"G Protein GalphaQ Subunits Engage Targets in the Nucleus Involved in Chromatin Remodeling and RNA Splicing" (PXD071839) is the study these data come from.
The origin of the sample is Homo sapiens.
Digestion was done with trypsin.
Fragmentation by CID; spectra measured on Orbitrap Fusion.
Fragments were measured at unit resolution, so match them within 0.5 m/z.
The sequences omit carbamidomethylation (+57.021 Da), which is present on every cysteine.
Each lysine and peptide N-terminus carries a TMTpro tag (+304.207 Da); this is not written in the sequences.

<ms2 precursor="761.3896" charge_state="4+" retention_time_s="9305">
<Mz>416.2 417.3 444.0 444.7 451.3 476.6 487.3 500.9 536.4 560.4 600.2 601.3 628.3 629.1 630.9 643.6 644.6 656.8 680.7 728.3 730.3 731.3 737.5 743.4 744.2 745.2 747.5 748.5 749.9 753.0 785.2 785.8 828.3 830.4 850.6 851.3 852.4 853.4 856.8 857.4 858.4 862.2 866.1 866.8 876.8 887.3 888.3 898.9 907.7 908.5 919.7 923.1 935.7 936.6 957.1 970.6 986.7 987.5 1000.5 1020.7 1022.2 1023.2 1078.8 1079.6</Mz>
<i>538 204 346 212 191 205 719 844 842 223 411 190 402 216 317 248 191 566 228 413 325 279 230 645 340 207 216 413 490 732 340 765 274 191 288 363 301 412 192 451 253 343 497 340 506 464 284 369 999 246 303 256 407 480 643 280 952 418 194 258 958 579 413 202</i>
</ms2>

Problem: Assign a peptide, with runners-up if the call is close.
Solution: YCMQLAQIQEMIGSVEEQLAQLR
Estimated confidence: secure, 99%

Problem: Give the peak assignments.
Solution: y3 = 416.2, y4 = 487.3, y6 = 728.3, y7 = 857.4, y13^2 = 737.5, y15^2 = 866.1, y18^2 = 1022.2, y19^2 = 1078.8, b2 = 628.3, b4 = 887.3, b5 = 1000.5, b11^2 = 851.3, b12^2 = 907.7, b14-18^2 = 970.6, y5 or a2 = 600.2, y17^2 or y8 = 986.7, y3+i = 417.3, b2+i = 629.1, y7+i = 858.4, b4+i = 888.3

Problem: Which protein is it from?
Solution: Keratin, type I cytoskeletal 14 (KRT14, P02533), residues 366 to 388.